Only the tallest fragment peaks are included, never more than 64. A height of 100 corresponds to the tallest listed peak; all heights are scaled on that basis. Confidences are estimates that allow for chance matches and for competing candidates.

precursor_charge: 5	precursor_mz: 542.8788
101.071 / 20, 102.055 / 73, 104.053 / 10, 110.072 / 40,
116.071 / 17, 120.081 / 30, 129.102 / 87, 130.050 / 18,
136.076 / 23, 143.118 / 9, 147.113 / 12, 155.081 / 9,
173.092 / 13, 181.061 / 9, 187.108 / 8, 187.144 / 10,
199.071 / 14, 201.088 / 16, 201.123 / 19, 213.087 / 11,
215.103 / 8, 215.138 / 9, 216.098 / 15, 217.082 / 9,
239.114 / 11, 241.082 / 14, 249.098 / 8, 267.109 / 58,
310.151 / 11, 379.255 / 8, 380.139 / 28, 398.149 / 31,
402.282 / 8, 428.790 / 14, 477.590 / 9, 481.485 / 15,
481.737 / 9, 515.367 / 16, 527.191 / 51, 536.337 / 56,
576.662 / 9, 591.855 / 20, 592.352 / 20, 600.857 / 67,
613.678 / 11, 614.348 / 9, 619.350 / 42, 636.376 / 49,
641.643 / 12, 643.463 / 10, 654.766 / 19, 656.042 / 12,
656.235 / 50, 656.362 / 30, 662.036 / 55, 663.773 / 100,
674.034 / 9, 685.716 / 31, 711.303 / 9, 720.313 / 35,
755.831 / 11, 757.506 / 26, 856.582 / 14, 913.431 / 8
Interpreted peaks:
147.113 → y1 +K
402.282 → y3 +RV
515.367 → y4 +L
643.463 → y5 +K
757.506 → y6 +N
379.255 → y6 2+
428.790 → y7 2+ +V
536.337 → y9 2+ +SQ
600.857 → y10 2+ +E
636.376 → y11 2+ +A
619.350 → y16 3+
662.036 → y17 3+ +Q
685.716 → y18 3+ +A
267.109 → b2 +HE
398.149 → b3 +M
527.191 → b4 +E
656.235 → b5 +E
663.773 → b11 2+
720.313 → b12 2+ +I
755.831 → b13 2+ +A
129.102 → y1-H2O
591.855 → y10-H2O 2+
249.098 → b2-H2O
380.139 → b3-H2O
654.766 → b11-H2O 2+
711.303 → b12-H2O 2+
239.114 → a2
173.092 → int(EA-CO)
199.071 → int(ES-H2O)
201.088 → int(EA)
216.098 → int(SQ)
217.082 → int(ES)
101.071 → Q immonium
102.055 → E immonium
104.053 → M immonium
110.072 → H immonium
592.352 → y10-H2O 2+ isotope
Likeliest peptide: HEMEEAQERADIAESQVNKLRVK
Est. probability: 99%
Precursor mass error: +2.6 ppm | Cleavages seen: 16 of 22 | Stretches of unproven order: H1-E2, E8-D11, S15-Q16, R21-V22

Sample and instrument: Species of origin: Siniperca chuatsi. Conditions of this sample: material: fermented fish (Chouguiyu); treatment: spontaneous fermentation; time: 8 days fermentation; extract: peptide extract (0.01 M HCl, ethanol deproteinised). A protease was not used on the sample before the peptides were measured. Run on Q Exactive HF, fragmented with HCD.